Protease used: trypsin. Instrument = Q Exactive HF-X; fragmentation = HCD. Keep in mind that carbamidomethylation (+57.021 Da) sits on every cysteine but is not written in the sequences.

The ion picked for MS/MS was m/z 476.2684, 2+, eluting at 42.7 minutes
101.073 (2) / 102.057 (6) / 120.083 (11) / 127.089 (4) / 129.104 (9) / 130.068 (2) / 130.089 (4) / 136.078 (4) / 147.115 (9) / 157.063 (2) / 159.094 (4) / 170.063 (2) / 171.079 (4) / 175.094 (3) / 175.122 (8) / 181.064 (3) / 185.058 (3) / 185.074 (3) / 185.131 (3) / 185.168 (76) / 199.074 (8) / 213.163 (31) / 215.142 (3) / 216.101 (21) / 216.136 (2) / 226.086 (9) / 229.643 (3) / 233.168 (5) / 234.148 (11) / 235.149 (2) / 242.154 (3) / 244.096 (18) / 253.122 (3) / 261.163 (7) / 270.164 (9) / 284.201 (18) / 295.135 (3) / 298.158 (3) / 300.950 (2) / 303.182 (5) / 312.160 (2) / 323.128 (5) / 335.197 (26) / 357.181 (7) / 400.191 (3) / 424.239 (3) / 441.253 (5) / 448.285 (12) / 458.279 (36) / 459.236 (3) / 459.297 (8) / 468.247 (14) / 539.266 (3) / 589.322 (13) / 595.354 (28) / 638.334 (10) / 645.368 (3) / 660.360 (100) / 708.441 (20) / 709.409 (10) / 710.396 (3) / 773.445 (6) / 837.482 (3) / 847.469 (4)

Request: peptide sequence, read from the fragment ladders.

A neutral mass of 950.522 Da follows from the precursor at m/z 476.2684 with charge 2+.

Here is the y series, read from the C-terminus and starting from water plus a proton (19.018):
y1 147.115: +128.097 = K
y2 234.148: +87.033 = S
y3 335.197: +101.049 = T
y4 448.285: +113.088 = L/I
y5 595.354: +147.069 = F
y6 708.441: +113.087 = L/I
y7 837.482: +129.041 = E
Remainder from the last y ion to MH+: 114.05 = N

b ladder as read from the N-terminus, with a proton (1.007) as the base:
b2 244.096: +243.089 = a gap, perhaps D + Q, or E + N, or G + W
b3 357.181: +113.085 = L/I

The assignment is NELFITSK, and calculation gives its mass as 950.507 Da. Note that the steps do not separate L from I.

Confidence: confident
Labelled peaks: {"y1+": 147.115, "y2+": 234.148, "y3+": 335.197, "y4+": 448.285, "y5+": 595.354, "y6+": 708.441, "y7+": 837.482, "b2+": 244.096, "b3+": 357.181, "y1-H2O+": 129.104, "y1-NH3+": 130.089, "y2-H2O+": 216.136, "b2-H2O+": 226.086, "a2+": 216.101, "imm. E": 102.057, "imm. F": 120.083}